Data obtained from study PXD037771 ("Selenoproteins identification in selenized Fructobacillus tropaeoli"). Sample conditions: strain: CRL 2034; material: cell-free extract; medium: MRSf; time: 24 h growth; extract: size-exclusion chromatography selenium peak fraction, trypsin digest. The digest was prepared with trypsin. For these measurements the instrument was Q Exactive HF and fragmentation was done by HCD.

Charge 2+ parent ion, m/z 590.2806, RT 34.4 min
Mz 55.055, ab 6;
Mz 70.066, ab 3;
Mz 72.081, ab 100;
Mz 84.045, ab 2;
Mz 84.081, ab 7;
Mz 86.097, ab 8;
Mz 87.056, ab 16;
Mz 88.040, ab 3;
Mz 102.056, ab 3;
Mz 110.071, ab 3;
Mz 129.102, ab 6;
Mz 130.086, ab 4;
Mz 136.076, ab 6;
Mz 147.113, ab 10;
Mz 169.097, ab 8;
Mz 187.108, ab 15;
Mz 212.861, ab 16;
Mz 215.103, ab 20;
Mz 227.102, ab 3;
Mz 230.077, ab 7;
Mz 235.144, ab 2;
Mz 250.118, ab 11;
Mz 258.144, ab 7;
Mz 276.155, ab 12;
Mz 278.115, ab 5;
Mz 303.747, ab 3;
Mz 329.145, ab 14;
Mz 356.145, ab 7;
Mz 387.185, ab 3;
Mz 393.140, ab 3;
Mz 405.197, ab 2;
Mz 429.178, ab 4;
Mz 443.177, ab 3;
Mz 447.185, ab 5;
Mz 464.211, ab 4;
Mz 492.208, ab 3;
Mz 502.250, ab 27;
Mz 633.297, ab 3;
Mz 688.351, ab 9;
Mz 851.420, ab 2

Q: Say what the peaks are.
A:
- 72.081: imm. V
- 502.250: y4
- 215.103: b2
- 87.056: imm. N
- 187.108: a2
- 329.145: b3
- 276.155: y2
- 250.118: internal-NY-CO
- 147.113: y1
- 688.351: y6
- 230.077: internal-DN
- 258.144: y2-H2O
- 84.081: imm. K-NH3
- 356.145: internal-PEE
- 136.076: imm. Y
- 129.102: y1-H2O
- 278.115: internal-NY
- 464.211: a4
- 130.086: y1-NH3
- 88.040: imm. D
- 227.102: internal-PE
- 393.140: internal-DNY
- 70.066: imm. P
- 492.208: b4
- 387.185: y3-H2O
- 443.177: internal-SPEE
- 102.056: imm. E
- 405.197: y3
- 851.420: y7
- 84.045: imm. E-H2O

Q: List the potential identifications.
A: VDNYVSPEEK
Conf.: confident, 99%

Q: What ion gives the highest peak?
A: The ion imm. V accounts for m/z 72.081: the immonium ion of valine.

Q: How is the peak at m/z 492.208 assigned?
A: m/z: 492.208 | Ion: b4 | Description: the first 4 residues (VDNY), charge 1+